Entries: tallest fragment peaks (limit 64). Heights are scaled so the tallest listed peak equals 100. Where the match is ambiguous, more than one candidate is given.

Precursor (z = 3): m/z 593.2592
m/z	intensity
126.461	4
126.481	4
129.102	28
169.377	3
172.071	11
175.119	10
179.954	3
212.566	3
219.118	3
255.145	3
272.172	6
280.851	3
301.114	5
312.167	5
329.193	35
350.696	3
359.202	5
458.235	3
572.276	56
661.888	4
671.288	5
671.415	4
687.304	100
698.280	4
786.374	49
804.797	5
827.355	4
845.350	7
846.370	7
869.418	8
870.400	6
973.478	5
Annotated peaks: b2 (172.071); y1 (175.119); y2-NH3 (255.145); y2 (272.172); b3 (301.114); y3-NH3 (312.167); y3 (329.193); y4 (458.235); y5 (572.276); y6 (687.304); y7 (786.374); b8-H2O (827.355)
ID: NGEKEGTEM(ox)VDNEGPR (near certain)
PTMs: oxidation on M9
Monoisotopic mass: 1776.7585 Da
Matched intensity: 72%
Backbone bonds with an ion: 9 of 15
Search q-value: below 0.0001

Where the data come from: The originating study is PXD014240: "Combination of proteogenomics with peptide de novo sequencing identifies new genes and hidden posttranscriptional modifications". Taxon: Sordaria macrospora. Sample conditions: strain: R19027 (wild type); genotype: wild type; genome: PRJNA391581; material: mycelium; time: 7 days; medium: BMM liquid medium; method: trypsin digestion, pH 8. enzyme=trypsin.